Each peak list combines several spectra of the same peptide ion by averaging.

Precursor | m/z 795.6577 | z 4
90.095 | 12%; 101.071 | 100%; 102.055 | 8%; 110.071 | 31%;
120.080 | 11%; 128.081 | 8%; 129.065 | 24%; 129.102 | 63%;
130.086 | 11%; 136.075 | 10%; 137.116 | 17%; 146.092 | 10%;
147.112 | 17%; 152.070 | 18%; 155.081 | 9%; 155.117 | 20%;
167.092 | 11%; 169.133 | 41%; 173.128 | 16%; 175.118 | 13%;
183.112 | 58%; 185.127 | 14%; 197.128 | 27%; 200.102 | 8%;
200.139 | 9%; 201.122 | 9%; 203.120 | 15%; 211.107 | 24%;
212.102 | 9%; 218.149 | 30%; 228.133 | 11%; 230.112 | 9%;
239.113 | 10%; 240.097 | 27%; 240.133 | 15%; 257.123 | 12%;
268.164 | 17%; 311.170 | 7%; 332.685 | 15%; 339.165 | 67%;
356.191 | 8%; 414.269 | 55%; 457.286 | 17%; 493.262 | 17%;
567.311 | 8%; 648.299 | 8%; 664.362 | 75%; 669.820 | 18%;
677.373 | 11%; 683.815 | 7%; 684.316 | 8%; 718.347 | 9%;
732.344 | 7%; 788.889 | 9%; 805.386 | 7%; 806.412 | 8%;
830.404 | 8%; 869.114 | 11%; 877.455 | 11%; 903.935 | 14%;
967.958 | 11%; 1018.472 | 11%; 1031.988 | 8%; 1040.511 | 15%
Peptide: QVQQ(+14.02)PVMDRYQQHGM(+15.99)APLTQEQK(+14.02)PVAK
P(correct): 0.25
Next best: QVQQ(+14.02)PVMD(+14.02)RYQQHGM(+15.99)APLTQEQKPVAK 0.15; QVQQ(+14.02)PVMDR(+14.02)YQQHGM(+15.99)APLTQEQKPVAK 0.05
Same sequence; the site is what is uncertain.
Peak assignments under the best match: 101.07 -> a1 | 102.06 -> Imm-E | 110.07 -> Imm-H | 129.10 -> y1-H2O | 130.09 -> y1-NH3 | 136.08 -> Imm-Y | 147.11 -> y1 | 200.14 -> a2 | 201.12 -> y2-NH3 | 211.11 -> b2-NH3 | 218.15 -> y2 | 228.13 -> b2 | 268.16 -> internal-PVA | 339.17 -> b3-NH3 | 356.19 -> b3 | 414.27 -> y4

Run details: Derived from Escherichia coli. Fragmentation by HCD.